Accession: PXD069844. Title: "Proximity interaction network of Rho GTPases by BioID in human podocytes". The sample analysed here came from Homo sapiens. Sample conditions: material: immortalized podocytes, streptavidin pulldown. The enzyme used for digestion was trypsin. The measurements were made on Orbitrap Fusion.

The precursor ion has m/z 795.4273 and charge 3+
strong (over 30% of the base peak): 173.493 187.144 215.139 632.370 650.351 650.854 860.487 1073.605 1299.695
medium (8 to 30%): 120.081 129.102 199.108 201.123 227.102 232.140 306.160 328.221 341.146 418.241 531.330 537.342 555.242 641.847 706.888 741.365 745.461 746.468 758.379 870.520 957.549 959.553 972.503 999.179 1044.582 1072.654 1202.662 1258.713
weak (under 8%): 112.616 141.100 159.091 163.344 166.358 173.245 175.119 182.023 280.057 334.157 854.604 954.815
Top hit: TILSNQTVDIPENVDITLK[Carboxymethyl]GR (confidence 75%); or another sequence or form (confidence 25%)
Measured neutral mass: 2383.260 Da
Peak assignments: 187.144: a2, 1299.695: y11, 860.487: y7, 650.854: y11^2+ 13C, 215.139: b2, 650.351: y11^2+, 632.370: y5, 1073.605: y9, 341.146: PEN internal, 227.102: PE internal, 201.123: LS internal, 199.108: PE-CO internal, 745.461: y6, 959.553: y8, 232.140: y2, 531.330: y4, 418.241: y3, 555.242: PENVD internal, 972.503: b9, 706.888: y12^2+, 328.221: b3, 175.119: y1